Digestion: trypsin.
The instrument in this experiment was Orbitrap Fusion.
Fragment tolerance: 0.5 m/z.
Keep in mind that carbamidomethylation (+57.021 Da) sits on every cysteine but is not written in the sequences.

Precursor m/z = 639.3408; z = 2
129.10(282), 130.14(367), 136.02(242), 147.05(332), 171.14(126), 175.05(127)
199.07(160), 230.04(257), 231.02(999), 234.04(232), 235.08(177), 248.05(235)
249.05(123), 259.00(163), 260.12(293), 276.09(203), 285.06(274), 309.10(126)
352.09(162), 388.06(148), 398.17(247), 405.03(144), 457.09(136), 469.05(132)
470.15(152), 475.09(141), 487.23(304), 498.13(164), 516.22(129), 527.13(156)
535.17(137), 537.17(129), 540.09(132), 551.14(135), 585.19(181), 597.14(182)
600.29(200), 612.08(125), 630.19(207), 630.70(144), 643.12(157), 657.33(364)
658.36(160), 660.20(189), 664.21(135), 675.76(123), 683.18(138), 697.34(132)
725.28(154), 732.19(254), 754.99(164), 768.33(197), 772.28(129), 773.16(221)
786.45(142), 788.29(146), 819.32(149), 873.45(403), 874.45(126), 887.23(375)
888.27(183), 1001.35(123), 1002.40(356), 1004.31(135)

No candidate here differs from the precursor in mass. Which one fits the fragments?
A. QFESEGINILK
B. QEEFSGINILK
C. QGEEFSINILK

Answer: A
Tally of matched b and y ions: 10 for A, 5 for B and 4 for C.

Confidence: 99%
What each peak is: y1 (147.05), y2 (260.12), y4 (487.23), y5 (600.29), y6 (657.33), y7 (786.45), y8 (873.45), y9 (1002.40), b2 (276.09), b3 (405.03), b2-NH3 (259.00), b3-NH3 (388.06), b4-NH3 (475.09), b6-H2O (660.20), b8-H2O (887.23), b9-NH3 (1001.35), a2 (248.05), precursor-H2O 2+ (630.19), y6 isotope (658.36), y8 isotope (874.45)